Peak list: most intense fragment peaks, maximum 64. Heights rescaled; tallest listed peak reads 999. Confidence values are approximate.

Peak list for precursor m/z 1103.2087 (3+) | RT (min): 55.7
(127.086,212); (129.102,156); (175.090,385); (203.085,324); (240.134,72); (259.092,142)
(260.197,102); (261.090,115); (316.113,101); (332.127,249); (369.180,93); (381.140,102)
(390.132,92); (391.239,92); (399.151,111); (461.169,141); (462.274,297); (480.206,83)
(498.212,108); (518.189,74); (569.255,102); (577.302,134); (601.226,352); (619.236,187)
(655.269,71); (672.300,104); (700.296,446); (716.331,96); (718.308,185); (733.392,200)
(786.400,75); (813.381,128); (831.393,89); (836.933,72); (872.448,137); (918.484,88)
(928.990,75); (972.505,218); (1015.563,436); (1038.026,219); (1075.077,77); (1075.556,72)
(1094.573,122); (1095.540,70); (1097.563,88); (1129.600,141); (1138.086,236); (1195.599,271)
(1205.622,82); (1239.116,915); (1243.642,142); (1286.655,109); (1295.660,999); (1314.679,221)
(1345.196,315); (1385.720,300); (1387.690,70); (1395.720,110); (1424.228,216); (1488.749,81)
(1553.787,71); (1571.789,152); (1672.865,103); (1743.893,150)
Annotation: 260.20: y2 +LK, 391.24: y3 +M, 462.27: y4 +A, 577.30: y5 +D, 733.39: y7 +GV, 1015.56: y10 +PGK, 1129.60: y11 +N, 1243.64: y12 +N, 1314.68: y13 +A, 1385.72: y14 +A, 1571.79: y15 +W, 786.40: y15++, 1672.87: y16 +T, 836.93: y16++, 1743.89: y17 +A, 872.45: y17++, 928.99: y18++ +I, 972.51: y19++ +S, 1038.03: y20++ +M, 1094.57: y21++ +L, 1138.09: y22++ +S, 1195.60: y23++ +D, 1239.12: y24++ +S, 1295.66: y25++ +L, 1345.20: y26++ +V, 1395.72: y27++ +T, 1424.23: y28++ +G, 1488.75: y29++ +E, 203.09: b2 +AM, 332.13: b3 +E, 461.17: b4 +E, 518.19: b5 +G, 619.24: b6 +T, 718.31: b7 +V, 831.39: b8 +L, 129.10: y1-H2O, 1553.79: y15-H2O, 1286.66: y25-H2O++, 601.23: b6-H2O, 700.30: b7-H2O, 813.38: b8-H2O, 175.09: a2, 259.09: int EE, 261.09: int ME, 316.11: int EEG, 390.13: int MEE
Interpretation: AMEEGTVLSDSLMSIATWAANNPGKGVDAMLK
Certainty: 0.99
Modifications: none
Formula: C141H231N37O48S3
Calculated mass: 3306.5934 Da
Error: +3.3 ppm
Cleavages seen: 26 of 31
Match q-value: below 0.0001
Protein: Uncharacterized protein (Amuc_1704, B2UMG6)
Organism: Akkermansia muciniphila
Order not fixed by the main ion series: A1-M2, P23-K25, G26-V27, L31-K32

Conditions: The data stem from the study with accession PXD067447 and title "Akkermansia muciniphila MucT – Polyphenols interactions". Sample: Akkermansia muciniphila ATCC BAA-835. Sample details: strain: MucT (ATCC BAA-835); material: cells; medium: basal medium; treatment: vehicle control; time: 12 h. The digestion used trypsin. How were the spectra acquired? On Orbitrap Exploris 480, using HCD.